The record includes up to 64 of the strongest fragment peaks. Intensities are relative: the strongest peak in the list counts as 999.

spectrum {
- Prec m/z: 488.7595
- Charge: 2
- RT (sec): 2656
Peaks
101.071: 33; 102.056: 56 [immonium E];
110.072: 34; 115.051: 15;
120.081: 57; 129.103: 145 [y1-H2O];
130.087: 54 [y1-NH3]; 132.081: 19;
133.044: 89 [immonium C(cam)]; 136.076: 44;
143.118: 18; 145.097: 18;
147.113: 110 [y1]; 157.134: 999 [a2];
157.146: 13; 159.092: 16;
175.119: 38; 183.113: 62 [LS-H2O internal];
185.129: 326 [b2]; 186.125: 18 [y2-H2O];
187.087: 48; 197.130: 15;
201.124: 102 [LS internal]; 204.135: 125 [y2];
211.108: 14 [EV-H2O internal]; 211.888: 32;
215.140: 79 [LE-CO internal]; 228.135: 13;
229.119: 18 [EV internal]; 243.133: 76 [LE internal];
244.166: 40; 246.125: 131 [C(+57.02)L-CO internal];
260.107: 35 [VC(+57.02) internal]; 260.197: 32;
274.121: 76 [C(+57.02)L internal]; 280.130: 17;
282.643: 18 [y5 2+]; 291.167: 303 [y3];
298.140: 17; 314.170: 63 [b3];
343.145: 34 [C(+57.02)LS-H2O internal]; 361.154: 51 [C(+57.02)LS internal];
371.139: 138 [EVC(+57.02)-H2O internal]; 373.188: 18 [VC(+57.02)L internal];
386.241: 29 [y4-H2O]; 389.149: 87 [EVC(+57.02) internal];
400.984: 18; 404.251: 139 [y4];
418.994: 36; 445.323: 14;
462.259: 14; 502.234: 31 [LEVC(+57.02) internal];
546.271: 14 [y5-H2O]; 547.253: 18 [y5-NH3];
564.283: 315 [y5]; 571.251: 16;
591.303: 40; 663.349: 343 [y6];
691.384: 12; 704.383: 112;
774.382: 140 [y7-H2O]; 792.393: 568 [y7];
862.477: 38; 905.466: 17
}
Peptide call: ALEVC(+57.02)LSGK (0.99)
Modified residues: carbamidomethylation on C5
Formula: C41H73N11O14S
Precursor mass error: -1.5 ppm
Matched intensity: 85%
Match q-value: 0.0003
Organism: Clostridioides difficile

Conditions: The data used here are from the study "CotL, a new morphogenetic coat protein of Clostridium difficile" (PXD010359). Organism(s): Clostridioides difficile 630. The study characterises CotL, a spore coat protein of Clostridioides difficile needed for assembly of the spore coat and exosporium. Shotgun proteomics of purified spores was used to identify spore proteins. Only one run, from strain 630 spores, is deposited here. Sample conditions: strain: 630; material: spores; extract: total spore proteins, urea 8 M. The digesting enzyme was trypsin. Instrument = Q Exactive HF; fragmentation = HCD.